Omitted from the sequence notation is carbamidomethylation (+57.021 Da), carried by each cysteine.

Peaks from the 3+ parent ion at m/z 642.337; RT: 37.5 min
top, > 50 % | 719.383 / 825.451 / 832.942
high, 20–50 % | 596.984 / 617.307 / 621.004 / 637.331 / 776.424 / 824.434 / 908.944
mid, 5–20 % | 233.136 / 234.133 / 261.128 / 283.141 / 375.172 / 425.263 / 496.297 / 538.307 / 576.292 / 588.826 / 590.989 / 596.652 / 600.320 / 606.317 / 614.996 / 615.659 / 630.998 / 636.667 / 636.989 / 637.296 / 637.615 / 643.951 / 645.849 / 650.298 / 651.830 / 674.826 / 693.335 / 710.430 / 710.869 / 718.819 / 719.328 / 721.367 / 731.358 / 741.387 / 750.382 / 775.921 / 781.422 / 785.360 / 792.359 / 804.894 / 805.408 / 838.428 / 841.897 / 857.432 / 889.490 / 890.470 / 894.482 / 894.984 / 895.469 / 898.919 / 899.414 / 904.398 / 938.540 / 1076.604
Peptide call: M(ox)INLFNTHIDTLAIHR, confident, 99%
Chemical formula: C85H137N25O24S
Matched intensity: 60%
Bonds covered: 12 of 15
Precursor neutral mass: 1923.989 Da
Residues whose order the peaks leave open: T11-L12, I14-R16
Labelled peaks: 233.136 (a2), 261.128 (b2), 375.172 (b3), 425.263 (y3), 496.297 (y4), 538.307 (y9^2), 588.826 (y10^2), 617.307 (b5-H2O), 621.004 (precursor-CH4SO^3), 636.667 (precursor-NH3^3), 637.331 (y11-NH3^2), 645.849 (y11^2), 650.298 (b11-NH3^2), 710.430 (y6), 710.869 (y12-NH3^2), 719.383 (y12^2), 731.358 (b6-H2O), 775.921 (y13^2), 776.424 (y13^2 M+1), 824.434 (y14-NH3^2), 825.451 (y7), 832.942 (y14^2), 889.490 (y15^2), 938.540 (y8)

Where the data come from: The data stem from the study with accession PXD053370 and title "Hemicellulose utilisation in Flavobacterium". This sample is of Flavobacterium sp. F52 origin. The sample: strain: DSM2064 (UW101); material: whole cells; medium: minimal A medium with xyloglucan. Proteolysis was carried out with trypsin. Instrument | Orbitrap Fusion.